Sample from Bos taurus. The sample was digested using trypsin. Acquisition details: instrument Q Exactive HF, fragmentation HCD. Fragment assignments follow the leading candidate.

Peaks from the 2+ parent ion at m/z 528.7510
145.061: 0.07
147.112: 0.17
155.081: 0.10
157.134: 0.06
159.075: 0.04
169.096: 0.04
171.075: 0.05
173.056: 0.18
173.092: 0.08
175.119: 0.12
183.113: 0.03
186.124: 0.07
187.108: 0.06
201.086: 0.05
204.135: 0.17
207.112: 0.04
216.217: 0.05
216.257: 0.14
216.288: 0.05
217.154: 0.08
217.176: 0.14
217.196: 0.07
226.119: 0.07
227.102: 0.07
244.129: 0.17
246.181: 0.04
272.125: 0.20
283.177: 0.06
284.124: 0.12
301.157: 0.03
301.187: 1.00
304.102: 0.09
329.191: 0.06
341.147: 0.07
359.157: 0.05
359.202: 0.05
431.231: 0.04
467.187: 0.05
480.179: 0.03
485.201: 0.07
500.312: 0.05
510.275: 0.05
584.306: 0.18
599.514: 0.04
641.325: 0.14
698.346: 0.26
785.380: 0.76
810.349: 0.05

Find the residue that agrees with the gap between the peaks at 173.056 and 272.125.
The observed gap, 99.069, agrees with the residue mass of valine (V), 99.068.

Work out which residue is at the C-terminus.
It is lysine (K).

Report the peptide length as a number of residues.
The peptide is 12 residues long.

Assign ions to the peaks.
y1 +K at 147.11, y2 +G at 204.14, y3 +P at 301.19, y6 +PGE at 584.31, y7 +G at 641.33, y8 +G at 698.35, y9 +S at 785.38, b2 +DG at 173.06, b3 +V at 272.13, b4 +S at 359.16, y2-H2O at 186.12, y2-NH3 at 187.11, y3-H2O at 283.18, b4-H2O at 341.15, a2 at 145.06, a3 at 244.13, internal GP at 155.08, internal EP at 227.10, internal PGE at 284.12

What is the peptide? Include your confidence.
DGVSGGPGEPGK (confidence 99%)

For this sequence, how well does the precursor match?
Compared with the calculated m/z (528.7515), the error amounts to -0.9 ppm.